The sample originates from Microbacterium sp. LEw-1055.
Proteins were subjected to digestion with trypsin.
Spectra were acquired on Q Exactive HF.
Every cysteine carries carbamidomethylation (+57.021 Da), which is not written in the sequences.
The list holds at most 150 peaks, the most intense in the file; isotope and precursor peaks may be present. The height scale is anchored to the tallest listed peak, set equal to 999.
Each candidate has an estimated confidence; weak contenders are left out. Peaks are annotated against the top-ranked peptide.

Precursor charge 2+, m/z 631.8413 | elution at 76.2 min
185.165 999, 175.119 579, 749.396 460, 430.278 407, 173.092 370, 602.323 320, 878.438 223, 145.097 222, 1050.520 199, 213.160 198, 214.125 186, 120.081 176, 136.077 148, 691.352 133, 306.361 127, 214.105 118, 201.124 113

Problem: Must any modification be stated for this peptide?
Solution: No, nothing to report.

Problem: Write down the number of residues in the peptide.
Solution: Its length is 12 residues.

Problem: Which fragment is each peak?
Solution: 175.119 = y1 | 430.278 = y4 | 602.323 = y6 | 749.396 = y7 | 878.438 = y8 | 1050.520 = y10 | 213.160 = b2 | 185.165 = a2 | 145.097 = TA-CO internal | 173.092 = TA internal | 201.124 = VT internal | 120.081 = immonium F

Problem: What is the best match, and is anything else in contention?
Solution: {"LVTAEFGDLAAR": "high, 99%"}